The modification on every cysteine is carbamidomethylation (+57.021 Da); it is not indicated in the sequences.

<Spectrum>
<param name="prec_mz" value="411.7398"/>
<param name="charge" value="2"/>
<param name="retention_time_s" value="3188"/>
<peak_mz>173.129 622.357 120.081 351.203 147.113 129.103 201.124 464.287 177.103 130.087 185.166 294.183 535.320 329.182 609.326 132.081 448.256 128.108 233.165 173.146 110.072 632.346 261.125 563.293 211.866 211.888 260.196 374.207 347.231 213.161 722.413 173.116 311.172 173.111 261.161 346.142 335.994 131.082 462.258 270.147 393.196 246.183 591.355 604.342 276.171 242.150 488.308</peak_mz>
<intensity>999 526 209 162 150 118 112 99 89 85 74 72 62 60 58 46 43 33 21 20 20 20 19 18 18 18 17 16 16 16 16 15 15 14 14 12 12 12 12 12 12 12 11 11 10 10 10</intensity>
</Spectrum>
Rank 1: SLSALGFK
Probability correct: 0.99
Modifications: none
Formula: C38H63N9O11
Error: +0.4 ppm
Share of listed intensity explained: 79%
Bonds covered: 6 of 7
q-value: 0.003
Source protein: Aminotransferase, alanine--glyoxylate transaminase (CD630_25320, Q182L9)
Protein positions: 359-366
Residues the ladder does not order: S1-L2
Labelled peaks: y1 (147.113) | y2 (294.183) | y3 (351.203) | y4 (464.287) | y5 (535.320) | y6 (622.357) | b2 (201.124) | y1-H2O (129.103) | y1-NH3 (130.087) | y2-H2O (276.171) | y6-H2O (604.342) | b3-H2O (270.147) | a2 (173.129) | int. ALG (242.150) | int. SALG (329.182) | Imm-F (120.081)

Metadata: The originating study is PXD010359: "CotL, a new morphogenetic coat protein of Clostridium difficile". The specimen is from Clostridioides difficile 630. Experimental condition: strain: 630; material: spores; extract: total spore proteins, urea 8 M. The peptides come from proteins digested with trypsin. Fragmentation by HCD; spectra measured on Q Exactive HF.